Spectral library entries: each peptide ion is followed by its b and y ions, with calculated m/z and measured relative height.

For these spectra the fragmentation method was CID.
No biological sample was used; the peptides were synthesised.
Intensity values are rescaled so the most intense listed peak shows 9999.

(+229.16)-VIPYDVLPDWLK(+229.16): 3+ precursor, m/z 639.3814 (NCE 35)
[
• 329.239, 500 b_1+
• 338.223, 200 y_3++
• 376.276, 5600 y_1+
• 442.323, 300 b_2+
• 444.263, 9999 y_5++
• 489.360, 3601 y_2+
• 500.805, 1500 y_6++
• 539.375, 200 b_3+
• 550.339, 200 y_7++
• 607.853, 300 y_8++
• 675.439, 1100 y_3+
• 702.439, 100 b_4+
• 737.911, 100 y_10++
• 790.466, 500 y_4+
• 794.453, 100 y_11++
• 817.466, 1999 b_5+
• 887.519, 6899 y_5+
• 916.534, 3200 b_6+
• 1000.603, 100 y_6+
• 1029.618, 6699 b_7+
• 1241.698, 400 b_9+
]

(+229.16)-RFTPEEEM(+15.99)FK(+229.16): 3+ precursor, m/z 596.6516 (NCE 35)
[
• 193.639, 300 b_1++
• 262.176, 200 y_2++
• 267.173, 300 b_2++
• 317.697, 800 b_3++
• 335.693, 500 y_3++
• 366.224, 200 b_4++
• 376.276, 4399 y_1+
• 386.271, 300 b_1+
• 430.745, 3501 b_5++
• 464.736, 100 y_5++
• 495.266, 5898 b_6++
• 523.344, 6401 y_2+
• 533.340, 200 b_2+
• 559.788, 9999 b_7++
• 577.784, 1700 y_7++
• 628.307, 200 y_8++
• 633.305, 3701 b_8++
• 634.387, 1000 b_3+
• 670.380, 2099 y_3+
• 706.840, 1800 b_9++
• 799.422, 1200 y_4+
• 860.483, 600 b_5+
• 928.465, 1000 y_5+
• 989.525, 800 b_6+
• 1118.568, 700 b_7+
• 1154.560, 200 y_7+
]

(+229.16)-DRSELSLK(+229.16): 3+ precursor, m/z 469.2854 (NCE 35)
[
• 188.642, 357 y_1++
• 245.184, 357 y_2++
• 251.153, 2322 b_2++
• 288.700, 179 y_3++
• 294.669, 1608 b_3++
• 345.197, 6786 b_1+
• 359.190, 9462 b_4++
• 376.276, 9999 y_1+
• 415.732, 1964 b_5++
• 453.279, 536 y_6++
• 459.248, 7143 b_6++
• 489.360, 5537 y_2+
• 515.790, 1786 b_7++
• 531.329, 3928 y_7++
• 576.392, 7856 y_3+
• 588.330, 1608 b_3+
• 689.476, 3928 y_4+
• 717.373, 357 b_4+
• 818.518, 536 y_5+
• 830.457, 357 b_5+
• 905.551, 714 y_6+
• 917.489, 357 b_6+
• 1030.573, 357 b_7+
]

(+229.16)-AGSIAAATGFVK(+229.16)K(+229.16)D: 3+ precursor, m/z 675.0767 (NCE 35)
[
• 301.207, 1667 b_1+
• 358.229, 1250 b_2+
• 424.784, 1667 y_3++
• 445.261, 3751 b_3+
• 474.318, 1667 y_4++
• 491.303, 3751 y_2+
• 547.852, 3334 y_5++
• 558.345, 5834 b_4+
• 576.363, 5000 y_6++
• 626.887, 6251 y_7++
• 629.382, 7502 b_5+
• 662.405, 3334 y_8++
• 697.924, 4582 y_9++
• 700.419, 5834 b_6+
• 733.443, 6251 y_10++
• 766.964, 8748 b_12++
• 771.456, 5000 b_7+
• 789.985, 2500 y_11++
• 833.501, 2500 y_12++
• 848.561, 5000 y_3+
• 862.011, 9999 y_13++
• 872.504, 2083 b_8+
• 929.525, 2083 b_9+
• 947.629, 2917 y_4+
• 1076.594, 1667 b_10+
• 1094.697, 1250 y_5+
• 1151.719, 2917 y_6+
• 1175.662, 1250 b_11+
• 1252.767, 1667 y_7+
• 1323.804, 833 y_8+
• 1394.841, 833 y_9+
• 1465.878, 417 y_10+
]

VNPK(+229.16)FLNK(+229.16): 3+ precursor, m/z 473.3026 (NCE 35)
[
• 214.119, 1200 b_2+
• 302.205, 800 y_3++
• 334.718, 1200 b_4++
• 375.739, 800 y_4++
• 376.276, 8798 y_1+
• 408.252, 3200 b_5++
• 464.795, 7997 b_6++
• 490.319, 9999 y_2+
• 521.816, 1200 b_7++
• 554.368, 800 y_5++
• 602.895, 6801 y_6++
• 603.403, 8398 y_3+
• 750.471, 800 y_4+
]

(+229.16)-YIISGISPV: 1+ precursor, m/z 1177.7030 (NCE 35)
[
• 393.234, 500 b_1+
• 506.318, 1200 b_2+
• 619.402, 1800 b_3+
• 706.434, 1400 b_4+
• 763.455, 3401 b_5+
• 876.539, 7900 b_6+
• 963.571, 9999 b_7+
• 1060.624, 800 b_8+
]

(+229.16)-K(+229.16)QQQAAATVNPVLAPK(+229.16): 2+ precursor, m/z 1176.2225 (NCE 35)
[
• 376.276, 1300 y_1+
• 473.328, 9999 y_2+
• 544.366, 3401 y_3+
• 587.428, 800 b_1+
• 643.385, 1100 b_8++
• 657.450, 1500 y_4+
• 692.919, 800 b_9++
• 715.487, 500 b_2+
• 749.941, 4899 b_10++
• 756.518, 200 y_5+
• 798.467, 700 b_11++
• 843.545, 700 b_3+
• 848.001, 2600 b_12++
• 853.571, 3000 y_6+
• 904.543, 2400 b_13++
• 940.062, 2199 b_14++
• 967.614, 1999 y_7+
• 971.604, 1200 b_4+
• 1042.641, 1400 b_5+
• 1066.682, 500 y_8+
• 1113.678, 2099 b_6+
• 1184.715, 1400 b_7+
• 1238.767, 700 y_10+
• 1285.763, 1500 b_8+
• 1309.804, 600 y_11+
• 1380.841, 600 y_12+
• 1384.831, 3300 b_9+
• 1498.874, 5898 b_10+
• 1508.900, 300 y_13+
• 1595.927, 200 b_11+
• 1636.958, 300 y_14+
• 1694.995, 2500 b_12+
• 1765.017, 400 y_15+
• 1808.079, 5600 b_13+
• 1879.117, 6699 b_14+
]

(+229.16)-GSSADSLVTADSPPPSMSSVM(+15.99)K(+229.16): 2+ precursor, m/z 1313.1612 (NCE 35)
[
• 461.256, 200 b_3+
• 523.311, 200 y_2+
• 532.293, 300 b_4+
• 622.380, 100 y_3+
• 647.320, 3501 b_5+
• 709.412, 200 y_4+
• 734.352, 900 b_6+
• 796.444, 400 y_5+
• 847.436, 2199 b_7+
• 927.484, 200 y_6+
• 946.504, 3300 b_8+
• 1014.516, 200 y_7+
• 1047.552, 1999 b_9+
• 1111.569, 900 y_8+
• 1118.589, 1100 b_10+
• 1126.553, 100 y_20++
• 1208.622, 1700 y_9+
• 1233.616, 9999 b_11+
• 1320.648, 1500 b_12+
• 1392.706, 5297 y_11+
• 1417.701, 600 b_13+
• 1507.733, 700 y_12+
• 1514.754, 700 b_14+
• 1578.771, 700 y_13+
• 1679.818, 1000 y_14+
• 1698.838, 100 b_16+
• 1778.887, 400 y_15+
• 1829.879, 200 b_17+
• 1916.911, 100 b_18+
• 1979.003, 800 y_17+
]

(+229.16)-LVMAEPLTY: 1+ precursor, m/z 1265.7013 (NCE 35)
[
• 442.323, 1400 b_2+
• 493.266, 100 y_4+
• 573.363, 2400 b_3+
• 644.400, 2800 b_4+
• 773.443, 9999 b_5+
• 870.496, 3899 b_6+
• 923.454, 200 y_8+
• 983.580, 1800 b_7+
• 1084.627, 1999 b_8+
]